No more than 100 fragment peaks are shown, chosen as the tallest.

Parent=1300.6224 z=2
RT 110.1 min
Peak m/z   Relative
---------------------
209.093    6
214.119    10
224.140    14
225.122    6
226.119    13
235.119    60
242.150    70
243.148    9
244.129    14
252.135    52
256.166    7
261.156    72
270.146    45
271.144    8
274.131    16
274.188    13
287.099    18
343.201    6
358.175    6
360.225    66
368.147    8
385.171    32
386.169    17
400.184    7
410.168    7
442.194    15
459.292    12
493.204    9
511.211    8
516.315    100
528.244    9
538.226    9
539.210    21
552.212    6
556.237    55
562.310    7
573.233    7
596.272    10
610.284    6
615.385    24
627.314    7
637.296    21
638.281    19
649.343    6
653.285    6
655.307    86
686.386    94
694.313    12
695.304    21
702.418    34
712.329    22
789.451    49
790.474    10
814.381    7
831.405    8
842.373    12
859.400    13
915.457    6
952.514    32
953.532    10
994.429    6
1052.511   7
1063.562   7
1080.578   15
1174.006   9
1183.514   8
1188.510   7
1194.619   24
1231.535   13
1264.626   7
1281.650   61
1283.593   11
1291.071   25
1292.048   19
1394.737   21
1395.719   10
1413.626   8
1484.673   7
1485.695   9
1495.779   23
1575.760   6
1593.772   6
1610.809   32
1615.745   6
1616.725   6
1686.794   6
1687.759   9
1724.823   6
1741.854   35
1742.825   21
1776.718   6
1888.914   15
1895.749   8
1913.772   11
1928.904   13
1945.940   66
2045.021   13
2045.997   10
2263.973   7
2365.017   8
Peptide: (ac)-NIDGNVGFMDTLSNQYSSVGVVNK
Assignment confidence: tentative
Observed mass: 2599.230 Da
Ion assignments: {"214.119": "int. NV", "242.150": "a2", "243.148": "y2-18", "244.129": "y2-17", "252.135": "b2-18", "256.166": "int. VGV", "261.156": "y2", "270.146": "b2", "287.099": "int. DGN", "343.201": "y3-17", "360.225": "y3", "368.147": "b3-17", "385.171": "b3", "386.169": "int. DGNV", "400.184": "int. IDGN", "442.194": "b4", "459.292": "y4", "493.204": "int. SNQY", "516.315": "y5", "528.244": "a5", "538.226": "b5-18", "539.210": "b5-17", "556.237": "b5", "615.385": "y6", "627.314": "a6", "637.296": "b6-18", "638.281": "b6-17", "655.307": "b6", "694.313": "b7-18", "695.304": "b7-17", "702.418": "y7", "712.329": "b7", "789.451": "y8", "831.405": "a8", "842.373": "b8-17", "859.400": "b8", "952.514": "y9", "1080.578": "y10", "1188.510": "b11-18", "1194.619": "y11", "1264.626": "y12-17", "1281.650": "y12", "1394.737": "y13", "1495.779": "y14", "1593.772": "y15-17", "1610.809": "y15", "1724.823": "y16-17", "1741.854": "y16", "1888.914": "y17", "1928.904": "y18-17", "1945.940": "y18", "2045.021": "y19"}

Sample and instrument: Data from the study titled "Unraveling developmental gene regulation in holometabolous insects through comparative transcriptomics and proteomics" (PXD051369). Sample from Bombyx mori. Experimental condition: material: whole animal; time: egg, freshly laid (white); stage: egg. Proteolysis: trypsin. Acquired on Orbitrap Exploris 480 with HCD.